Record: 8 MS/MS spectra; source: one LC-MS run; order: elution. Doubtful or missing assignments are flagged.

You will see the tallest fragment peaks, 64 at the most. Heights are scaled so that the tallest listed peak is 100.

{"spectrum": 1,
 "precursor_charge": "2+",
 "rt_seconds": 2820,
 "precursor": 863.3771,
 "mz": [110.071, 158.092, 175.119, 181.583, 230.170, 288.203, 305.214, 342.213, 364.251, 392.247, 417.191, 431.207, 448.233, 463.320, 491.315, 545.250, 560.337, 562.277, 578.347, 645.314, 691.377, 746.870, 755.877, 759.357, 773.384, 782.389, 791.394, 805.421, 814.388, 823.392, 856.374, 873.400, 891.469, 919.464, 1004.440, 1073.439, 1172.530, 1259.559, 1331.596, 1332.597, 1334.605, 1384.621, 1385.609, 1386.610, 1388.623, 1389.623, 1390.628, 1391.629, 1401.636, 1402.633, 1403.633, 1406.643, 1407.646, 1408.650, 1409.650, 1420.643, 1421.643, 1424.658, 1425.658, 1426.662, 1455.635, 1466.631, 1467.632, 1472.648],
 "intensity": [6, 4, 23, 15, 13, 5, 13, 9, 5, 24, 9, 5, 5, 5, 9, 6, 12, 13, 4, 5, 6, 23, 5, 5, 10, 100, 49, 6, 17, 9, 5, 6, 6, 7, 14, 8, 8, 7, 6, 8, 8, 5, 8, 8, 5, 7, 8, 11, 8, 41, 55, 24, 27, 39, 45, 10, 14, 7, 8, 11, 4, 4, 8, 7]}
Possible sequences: {"[+304.2071]-SVS[+79.9663]MNNM[+15.9949]NC[+57.0215]IR": 0.99}
Peak assignments:
158.092 → y(1)-NH3
175.119 → y(1)
288.203 → y(2)
305.214 → tag ion
364.251 → a(1)
392.247 → b(1)
431.207 → y(3)-NH3
448.233 → y(3)
463.320 → a(2)
491.315 → b(2)
545.250 → y(4)-NH3
560.337 → b(3)-H3PO4
562.277 → y(4)
645.314 → y(5)-CH4SO
691.377 → b(4)-H3PO4
759.357 → y(6)-CH4SO
805.421 → b(5)-H3PO4
814.388 → precursor-H3PO4++
873.400 → y(7)-CH4SO
919.464 → b(6)-H3PO4
1004.440 → y(8)-CH4SO

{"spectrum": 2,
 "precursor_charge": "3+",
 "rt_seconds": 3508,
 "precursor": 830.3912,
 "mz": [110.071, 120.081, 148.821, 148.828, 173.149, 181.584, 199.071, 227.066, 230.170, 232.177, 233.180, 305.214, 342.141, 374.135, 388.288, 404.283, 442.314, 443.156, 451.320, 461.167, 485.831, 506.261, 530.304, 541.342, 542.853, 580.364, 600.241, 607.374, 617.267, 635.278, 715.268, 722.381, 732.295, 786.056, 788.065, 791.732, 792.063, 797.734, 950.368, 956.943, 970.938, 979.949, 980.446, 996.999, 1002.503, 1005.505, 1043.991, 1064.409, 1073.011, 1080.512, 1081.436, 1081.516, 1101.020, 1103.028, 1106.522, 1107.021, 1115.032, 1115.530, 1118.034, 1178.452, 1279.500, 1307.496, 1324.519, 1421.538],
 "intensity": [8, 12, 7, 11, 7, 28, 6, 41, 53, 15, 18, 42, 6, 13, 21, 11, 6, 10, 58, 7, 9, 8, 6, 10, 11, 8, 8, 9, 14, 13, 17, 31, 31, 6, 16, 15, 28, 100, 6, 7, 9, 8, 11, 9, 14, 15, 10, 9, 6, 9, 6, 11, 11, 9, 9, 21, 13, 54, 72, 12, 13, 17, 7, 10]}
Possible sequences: {"[+42.0106]-S[+79.9663]DFSRDMSNNENSK[+304.2071]K[+304.2071]": 0.90, "[+42.0106]-SDFS[+79.9663]RDMSNNENSK[+304.2071]K[+304.2071]": 0.10}
The peaks do not settle the modification site.
Peak assignments (best match):
120.081 → Imm-F
227.066 → b(2)-H3PO4
305.214 → tag ion
374.135 → b(3)-H3PO4
442.314 → y(2)++
451.320 → y(1)
461.167 → b(4)-H3PO4
485.831 → y(3)++
542.853 → y(4)++
607.374 → y(5)++
617.267 → b(5)-H3PO4
722.381 → y(13)+++
732.295 → b(6)-H3PO4
797.734 → precursor-H3PO4+++
950.368 → b(8)-H3PO4
970.938 → b(14)-H3PO4++
1064.409 → b(9)-H3PO4
1178.452 → b(10)-H3PO4
1307.496 → b(11)-H3PO4
1421.538 → b(12)-H3PO4

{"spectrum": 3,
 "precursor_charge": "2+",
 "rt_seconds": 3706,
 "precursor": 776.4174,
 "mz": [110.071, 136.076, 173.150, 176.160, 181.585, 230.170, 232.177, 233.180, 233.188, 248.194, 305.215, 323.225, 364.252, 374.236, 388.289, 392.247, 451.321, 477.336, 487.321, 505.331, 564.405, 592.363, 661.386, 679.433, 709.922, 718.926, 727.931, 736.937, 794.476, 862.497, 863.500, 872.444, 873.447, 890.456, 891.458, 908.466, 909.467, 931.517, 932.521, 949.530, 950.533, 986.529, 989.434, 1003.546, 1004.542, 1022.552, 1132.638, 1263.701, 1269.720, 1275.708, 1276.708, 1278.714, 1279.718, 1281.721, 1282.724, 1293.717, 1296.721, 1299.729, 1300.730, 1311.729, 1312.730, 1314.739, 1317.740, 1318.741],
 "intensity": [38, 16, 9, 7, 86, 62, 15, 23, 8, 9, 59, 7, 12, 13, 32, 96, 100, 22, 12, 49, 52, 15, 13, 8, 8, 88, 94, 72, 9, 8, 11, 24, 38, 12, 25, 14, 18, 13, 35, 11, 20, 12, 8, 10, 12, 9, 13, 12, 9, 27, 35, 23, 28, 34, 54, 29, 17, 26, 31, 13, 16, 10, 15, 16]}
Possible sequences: {"[+304.2071]-SISS[+79.9663]NDIK[+304.2071]": 0.99}
Peak assignments:
305.215 → tag ion
364.252 → a(1)
392.247 → b(1)
451.321 → y(1)
477.336 → a(2)
487.321 → b(2)-H2O
505.331 → b(2)
564.405 → y(2)
592.363 → b(3)
661.386 → b(4)-H3PO4
679.433 → y(3)
862.497 → y(5)-H3PO4
890.456 → b(6)-H3PO4
949.530 → y(6)-H3PO4
1003.546 → b(7)-H3PO4
1004.542 → b(7)-H3PO4 iso1

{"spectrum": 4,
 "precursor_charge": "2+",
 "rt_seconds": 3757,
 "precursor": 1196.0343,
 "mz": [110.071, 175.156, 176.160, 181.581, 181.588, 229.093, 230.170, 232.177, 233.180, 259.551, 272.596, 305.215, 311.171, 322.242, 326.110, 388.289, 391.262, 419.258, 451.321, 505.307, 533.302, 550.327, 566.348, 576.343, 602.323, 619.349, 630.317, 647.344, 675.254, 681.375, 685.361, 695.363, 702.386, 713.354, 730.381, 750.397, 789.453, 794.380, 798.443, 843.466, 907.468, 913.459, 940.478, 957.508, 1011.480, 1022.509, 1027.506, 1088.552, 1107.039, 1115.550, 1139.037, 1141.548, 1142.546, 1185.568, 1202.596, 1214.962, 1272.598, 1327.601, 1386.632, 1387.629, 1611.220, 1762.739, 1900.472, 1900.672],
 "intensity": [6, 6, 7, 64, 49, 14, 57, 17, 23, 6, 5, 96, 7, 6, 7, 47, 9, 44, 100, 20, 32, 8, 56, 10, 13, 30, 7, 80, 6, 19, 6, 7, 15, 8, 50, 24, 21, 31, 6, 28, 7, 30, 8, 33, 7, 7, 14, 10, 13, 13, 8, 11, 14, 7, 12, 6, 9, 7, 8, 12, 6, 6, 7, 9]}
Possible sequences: {"[+304.2071]-NNNM[+15.9949]INMNNYS[+79.9663]DDK[+304.2071]": 0.99}
Peak assignments:
229.093 → internal NN
305.215 → tag ion
391.262 → a(1)
419.258 → b(1)
451.321 → y(1)
505.307 → a(2)
533.302 → b(2)
566.348 → y(2)
619.349 → a(3)
630.317 → b(3)-NH3
647.344 → b(3)
681.375 → y(3)
730.381 → b(4)-CH4SO
750.397 → y(4)-H3PO4
794.380 → b(4)
843.466 → b(5)-CH4SO
907.468 → b(5)
913.459 → y(5)-H3PO4
957.508 → b(6)-CH4SO
1027.506 → y(6)-H3PO4
1088.552 → b(7)-CH4SO
1141.548 → y(7)-H3PO4
1142.546 → y(7)-H3PO4 iso1
1202.596 → b(8)-CH4SO
1272.598 → y(8)-H3PO4
1386.632 → y(9)-H3PO4
1387.629 → y(9)-H3PO4 iso1

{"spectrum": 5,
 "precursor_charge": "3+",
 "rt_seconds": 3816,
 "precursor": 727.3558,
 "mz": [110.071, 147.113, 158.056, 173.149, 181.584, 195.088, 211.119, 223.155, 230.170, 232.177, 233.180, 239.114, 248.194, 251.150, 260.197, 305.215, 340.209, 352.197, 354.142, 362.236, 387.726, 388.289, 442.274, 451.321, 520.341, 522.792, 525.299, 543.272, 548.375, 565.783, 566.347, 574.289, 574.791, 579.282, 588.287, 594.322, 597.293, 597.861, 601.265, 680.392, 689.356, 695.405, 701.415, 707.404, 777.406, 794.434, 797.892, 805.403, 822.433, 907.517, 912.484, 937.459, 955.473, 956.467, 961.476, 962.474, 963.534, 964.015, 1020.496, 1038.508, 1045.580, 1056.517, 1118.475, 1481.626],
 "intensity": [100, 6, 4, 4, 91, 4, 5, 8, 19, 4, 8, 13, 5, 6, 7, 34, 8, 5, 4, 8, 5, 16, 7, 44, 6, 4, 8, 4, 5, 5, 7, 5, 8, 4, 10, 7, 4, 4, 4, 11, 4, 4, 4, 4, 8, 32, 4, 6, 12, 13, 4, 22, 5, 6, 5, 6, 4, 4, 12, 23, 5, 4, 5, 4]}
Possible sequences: {"[+304.2071]-GYS[+79.9663]LDDTHINNDK[+304.2071]": 0.99}
Peak assignments:
110.071 → Imm-H
211.119 → internal TH-CO
223.155 → internal HI-CO
239.114 → internal TH
251.150 → internal HI
305.215 → tag ion
352.197 → internal THI
354.142 → internal DTH
362.236 → b(1)
451.321 → y(1)
522.792 → y(6)++
525.299 → b(2)
566.347 → y(2)
588.287 → b(8)-H3PO4++
594.322 → b(3)-H3PO4
680.392 → y(3)
707.404 → b(4)-H3PO4
777.406 → y(4)-NH3
794.434 → y(4)
822.433 → b(5)-H3PO4
907.517 → y(5)
937.459 → b(6)-H3PO4
1038.508 → b(7)-H3PO4
1118.475 → b(7)-H2O

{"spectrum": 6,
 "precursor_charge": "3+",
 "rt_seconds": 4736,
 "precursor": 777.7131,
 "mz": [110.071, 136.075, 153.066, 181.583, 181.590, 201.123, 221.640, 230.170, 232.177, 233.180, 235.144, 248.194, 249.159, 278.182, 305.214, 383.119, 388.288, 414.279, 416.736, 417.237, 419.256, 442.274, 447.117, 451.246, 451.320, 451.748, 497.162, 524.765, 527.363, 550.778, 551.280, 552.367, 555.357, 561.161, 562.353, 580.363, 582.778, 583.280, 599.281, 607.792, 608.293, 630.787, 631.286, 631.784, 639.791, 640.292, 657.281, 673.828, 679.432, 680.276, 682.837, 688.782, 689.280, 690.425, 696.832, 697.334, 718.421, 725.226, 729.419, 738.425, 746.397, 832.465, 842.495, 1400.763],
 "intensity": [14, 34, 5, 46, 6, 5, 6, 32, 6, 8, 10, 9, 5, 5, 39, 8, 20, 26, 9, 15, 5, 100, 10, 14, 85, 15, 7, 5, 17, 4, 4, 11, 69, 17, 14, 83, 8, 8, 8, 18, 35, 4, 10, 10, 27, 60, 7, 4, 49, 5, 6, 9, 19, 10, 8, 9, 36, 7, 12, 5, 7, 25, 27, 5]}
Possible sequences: {"[+304.2071]-HIYNS[+79.9663]M[+15.9949]DDLYVEK[+304.2071]": 0.99}
Peak assignments:
110.071 → Imm-H
136.075 → Imm-Y
221.640 → b(1)++
278.182 → b(2)++
305.214 → tag ion
414.279 → a(1)
416.736 → b(4)++
442.274 → b(1)
451.246 → b(5)-H3PO4++
451.320 → y(1)
451.748 → b(5)-H3PO4++ iso1
524.765 → b(6)-H3PO4++
527.363 → a(2)
555.357 → b(2)
562.353 → y(2)-H2O
580.363 → y(2)
639.791 → b(8)-H3PO4++
679.432 → y(3)
688.782 → b(8)++
690.425 → a(3)
718.421 → b(3)
832.465 → b(4)
842.495 → y(4)

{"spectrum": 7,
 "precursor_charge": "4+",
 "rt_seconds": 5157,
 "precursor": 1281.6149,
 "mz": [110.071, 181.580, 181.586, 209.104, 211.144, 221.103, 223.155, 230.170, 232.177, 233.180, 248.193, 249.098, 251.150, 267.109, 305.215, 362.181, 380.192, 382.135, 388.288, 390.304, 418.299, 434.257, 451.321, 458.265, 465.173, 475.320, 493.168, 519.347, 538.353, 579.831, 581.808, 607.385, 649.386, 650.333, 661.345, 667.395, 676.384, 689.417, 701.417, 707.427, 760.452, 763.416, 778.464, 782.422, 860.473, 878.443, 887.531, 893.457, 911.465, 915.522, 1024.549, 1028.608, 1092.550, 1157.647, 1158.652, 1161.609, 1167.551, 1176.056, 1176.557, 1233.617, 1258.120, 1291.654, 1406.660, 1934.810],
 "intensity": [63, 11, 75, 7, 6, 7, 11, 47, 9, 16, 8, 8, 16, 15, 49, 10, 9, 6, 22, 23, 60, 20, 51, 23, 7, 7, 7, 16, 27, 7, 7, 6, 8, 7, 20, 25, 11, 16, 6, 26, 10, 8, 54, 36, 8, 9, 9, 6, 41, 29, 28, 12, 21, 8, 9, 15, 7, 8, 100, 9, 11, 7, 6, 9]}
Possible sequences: {"[+304.2071]-ITSTAHLENNTNNQGNGK[+304.2071]DEYAS[+79.9663]DTLLQDEHLEDESK[+304.2071]": 0.40, "[+304.2071]-ITSTAHLENNT[+79.9663]NNQGNGK[+304.2071]DEYASDTLLQDEHLEDESK[+304.2071]": 0.30, "[+304.2071]-ITSTAHLENNTNNQGNGK[+304.2071]DEYASDT[+79.9663]LLQDEHLEDESK[+304.2071]": 0.20, "something else": 0.10}
The peaks do not settle the modification site.
Peak assignments (best match):
110.071 → Imm-H
209.104 → internal AH
223.155 → internal HL-CO
249.098 → internal EH-H2O
251.150 → internal HL
267.109 → internal EH
305.215 → tag ion
362.181 → internal HLE-H2O
380.192 → internal HLE
382.135 → internal DEH
390.304 → a(1)
418.299 → b(1)
451.321 → y(1)
458.265 → b(6)++
519.347 → b(2)
538.353 → y(2)
649.386 → y(3)-H2O
667.395 → y(3)
689.417 → b(4)-H2O
707.427 → b(4)
760.452 → b(5)-H2O
778.464 → b(5)
782.422 → y(4)
887.531 → a(6)
893.457 → y(5)-H2O
911.465 → y(5)
915.522 → b(6)
1024.549 → y(6)
1028.608 → b(7)
1157.647 → b(8)
1158.652 → b(8) iso1
1161.609 → y(7)

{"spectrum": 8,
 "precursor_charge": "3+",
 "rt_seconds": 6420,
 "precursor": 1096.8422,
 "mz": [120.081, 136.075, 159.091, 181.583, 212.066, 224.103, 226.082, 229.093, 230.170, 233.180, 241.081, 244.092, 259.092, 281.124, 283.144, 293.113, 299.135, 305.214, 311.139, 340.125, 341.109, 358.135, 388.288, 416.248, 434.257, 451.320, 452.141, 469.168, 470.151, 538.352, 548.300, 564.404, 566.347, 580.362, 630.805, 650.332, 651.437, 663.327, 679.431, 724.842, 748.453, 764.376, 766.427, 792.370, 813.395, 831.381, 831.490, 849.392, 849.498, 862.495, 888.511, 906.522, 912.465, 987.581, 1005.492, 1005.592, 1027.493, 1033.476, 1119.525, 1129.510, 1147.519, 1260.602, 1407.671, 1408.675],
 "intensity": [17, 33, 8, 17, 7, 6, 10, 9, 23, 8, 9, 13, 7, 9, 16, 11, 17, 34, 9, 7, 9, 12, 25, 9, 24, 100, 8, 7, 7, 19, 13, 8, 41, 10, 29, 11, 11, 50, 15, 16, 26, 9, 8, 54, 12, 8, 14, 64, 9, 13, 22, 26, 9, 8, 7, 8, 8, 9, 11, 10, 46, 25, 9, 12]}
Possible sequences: {"[+304.2071]-ENDEGPSNIFYEENNEVGTS[+79.9663]LDK[+304.2071]": 0.95, "[+304.2071]-ENDEGPSNIFYEENNEVGT[+79.9663]SLDK[+304.2071]": 0.05}
The peaks do not settle the modification site.
Peak assignments (best match):
120.081 → Imm-F
136.075 → Imm-Y
226.082 → internal EN-H2O
229.093 → internal NN
241.081 → internal EE-H2O
244.092 → internal EN
259.092 → internal EE
281.124 → internal PSN-H2O
283.144 → internal FY-CO
293.113 → internal YE
299.135 → internal PSN
305.214 → tag ion
311.139 → internal FY
340.125 → internal ENN-H2O
358.135 → internal ENN
434.257 → b(1)
451.320 → y(1)
548.300 → b(2)
566.347 → y(2)
663.327 → b(3)
679.431 → y(3)
748.453 → y(4)-H3PO4
764.376 → a(4)
792.370 → b(4)
831.381 → b(5)-H2O
849.392 → b(5)
849.498 → y(5)-H3PO4
906.522 → y(6)-H3PO4
1005.592 → y(7)-H3PO4
1033.476 → b(7)
1119.525 → y(16)-H2O++
1129.510 → b(8)-H2O
1147.519 → b(8)
1260.602 → b(9)
1407.671 → b(10)
1408.675 → b(10) iso1

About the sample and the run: Derived from Plasmodium falciparum 3D7. Protease used: trypsin. Run on Orbitrap Eclipse, fragmented with HCD.